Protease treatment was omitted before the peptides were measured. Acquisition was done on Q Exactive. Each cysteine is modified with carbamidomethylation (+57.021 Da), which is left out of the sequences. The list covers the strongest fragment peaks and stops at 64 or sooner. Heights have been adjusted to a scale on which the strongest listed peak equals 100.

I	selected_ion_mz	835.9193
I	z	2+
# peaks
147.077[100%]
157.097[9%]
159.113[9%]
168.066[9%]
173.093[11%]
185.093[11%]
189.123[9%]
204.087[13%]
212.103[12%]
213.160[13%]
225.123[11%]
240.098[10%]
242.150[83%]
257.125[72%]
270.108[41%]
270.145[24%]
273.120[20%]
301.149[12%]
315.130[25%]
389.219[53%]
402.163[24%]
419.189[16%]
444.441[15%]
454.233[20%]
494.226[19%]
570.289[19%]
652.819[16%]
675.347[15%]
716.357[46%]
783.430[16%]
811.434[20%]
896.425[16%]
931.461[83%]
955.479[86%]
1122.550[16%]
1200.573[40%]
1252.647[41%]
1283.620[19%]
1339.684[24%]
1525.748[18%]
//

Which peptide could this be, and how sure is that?
LQFVWHGSPSLSGQQ, 0.99

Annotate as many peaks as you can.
[(147.077, "y1"), (419.189, "y4"), (716.357, "y7"), (242.150, "b2"), (389.219, "b3"), (811.434, "b6"), (955.479, "b8"), (570.289, "b10++"), (1252.647, "b11"), (1339.684, "b12"), (257.125, "y2-H2O"), (315.130, "y3-NH3"), (402.163, "y4-NH3"), (225.123, "b2-NH3"), (783.430, "a6"), (157.097, "internal SP-CO"), (185.093, "internal SP"), (273.120, "internal SGQ")]

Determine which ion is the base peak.
m/z 147.077 is y1: the last residue (Q), charge 1+.